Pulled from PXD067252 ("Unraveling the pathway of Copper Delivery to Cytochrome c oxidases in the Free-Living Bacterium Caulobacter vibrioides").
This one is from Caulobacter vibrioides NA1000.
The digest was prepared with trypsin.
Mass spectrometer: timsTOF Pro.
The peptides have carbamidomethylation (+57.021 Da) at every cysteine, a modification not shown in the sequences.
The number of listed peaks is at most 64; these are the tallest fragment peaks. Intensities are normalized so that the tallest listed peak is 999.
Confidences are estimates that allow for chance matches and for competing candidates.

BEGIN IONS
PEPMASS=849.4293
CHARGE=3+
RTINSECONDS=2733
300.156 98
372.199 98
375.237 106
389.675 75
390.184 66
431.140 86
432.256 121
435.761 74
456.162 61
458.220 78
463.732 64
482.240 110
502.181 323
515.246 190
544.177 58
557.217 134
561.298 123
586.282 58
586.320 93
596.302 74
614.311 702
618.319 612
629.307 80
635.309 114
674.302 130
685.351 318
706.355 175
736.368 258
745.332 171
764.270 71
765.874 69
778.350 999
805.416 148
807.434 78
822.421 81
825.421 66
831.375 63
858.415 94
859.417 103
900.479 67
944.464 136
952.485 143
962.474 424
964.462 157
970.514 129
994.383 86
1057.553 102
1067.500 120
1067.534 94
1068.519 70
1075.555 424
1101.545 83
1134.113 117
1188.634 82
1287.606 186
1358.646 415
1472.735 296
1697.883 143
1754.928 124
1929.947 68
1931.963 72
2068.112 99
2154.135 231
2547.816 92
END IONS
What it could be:
  VEAASGVAGTTLDDALLIACGEGSIR, probability 99%
PTMs: only the fixed ones
Molecular formula: C106H180N30O40S
Mass error: -1.3 ppm
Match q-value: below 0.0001
Order not fixed by the main ion series: V1-A3, A4-S5, G9-T11, S24-R26
Peak annotations:
* 300.156 = b3
* 375.237 = y3
* 389.675 = y7^2
* 432.256 = y4
* 458.220 = b5
* 515.246 = b6
* 561.298 = y5
* 586.320 = a7
* 596.302 = b7-H2O
* 614.311 = b7
* 618.319 = y6
* 685.351 = b8
* 736.368 = y14-H2O^2
* 778.350 = y7
* 831.375 = y8-H2O
* 944.464 = b11
* 962.474 = y9
* 1057.553 = b12
* 1075.555 = y10
* 1188.634 = y11
* 1287.606 = b14
* 1358.646 = b15
* 1697.883 = b18